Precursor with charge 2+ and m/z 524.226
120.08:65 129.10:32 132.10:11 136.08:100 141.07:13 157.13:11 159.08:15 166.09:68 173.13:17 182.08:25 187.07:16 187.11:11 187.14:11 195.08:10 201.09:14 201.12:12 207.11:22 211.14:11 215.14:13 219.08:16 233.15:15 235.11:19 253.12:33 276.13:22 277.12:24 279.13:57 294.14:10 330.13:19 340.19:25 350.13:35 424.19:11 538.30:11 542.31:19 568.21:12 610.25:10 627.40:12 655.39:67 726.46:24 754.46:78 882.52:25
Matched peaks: 136.08 (imm Y) | 166.09 (y(1)) | 120.08 (imm F) | 350.13 (b(3)) | 253.12 (y(2)) | 235.11 (y(2)-H2O) | 187.07 (b(2)) | 159.08 (a(2)) | 568.21 (y(5)-NH3) | 424.19 (internal YIM(ox)) | 610.25 (b(5))
Suggested sequence: ADYIM(ox)ANSF
Match confidence: 99%
Next best: none found
Modified residues: oxidation on M5; Elemental formula: C46H66N10O16S; Calculated monoisotopic mass: 1046.4379 Da; Cleavages seen: 5 of 8; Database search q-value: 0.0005; Source protein: Gamma-adducin (ADD3, Q9UEY8); Residues whose order the peaks leave open: A1-D2, I4-M5, A6-N7
Another precursor seems to contribute: SQRAVLVQF (2+, m/z 524.30): 294.14 (y(2)) | 542.31 (b(5)) | 655.39 (b(6)) | 754.46 (b(7)) | 882.52 (b(8))

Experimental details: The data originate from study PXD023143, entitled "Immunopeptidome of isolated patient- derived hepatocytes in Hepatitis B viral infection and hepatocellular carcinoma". Source species: Homo sapiens. Conditions of this sample: extract: HLA-I bound peptides (immunoprecipitation). The peptides under study were measured in the absence of a protease digestion step. Instrument and fragmentation method: Orbitrap Fusion Lumos, HCD.